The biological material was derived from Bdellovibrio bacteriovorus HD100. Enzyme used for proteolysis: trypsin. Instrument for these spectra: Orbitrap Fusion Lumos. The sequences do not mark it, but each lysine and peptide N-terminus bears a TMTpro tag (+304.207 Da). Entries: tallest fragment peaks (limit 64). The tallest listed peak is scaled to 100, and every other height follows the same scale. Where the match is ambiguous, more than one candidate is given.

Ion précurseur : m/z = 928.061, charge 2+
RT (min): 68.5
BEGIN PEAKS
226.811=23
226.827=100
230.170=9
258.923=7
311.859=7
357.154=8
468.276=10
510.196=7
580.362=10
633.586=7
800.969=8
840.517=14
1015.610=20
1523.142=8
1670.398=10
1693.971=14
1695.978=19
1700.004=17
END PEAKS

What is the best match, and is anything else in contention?
YKDLFEK
ID confidence: 0.90
Competing matches: none

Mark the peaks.
468.276: b(1)
580.362: y(2)
840.517: y(4)
1015.610: b(3)

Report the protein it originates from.
CTP synthase (pyrG, Q6MPP0), residues 471 to 477.

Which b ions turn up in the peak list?
b1 and b3.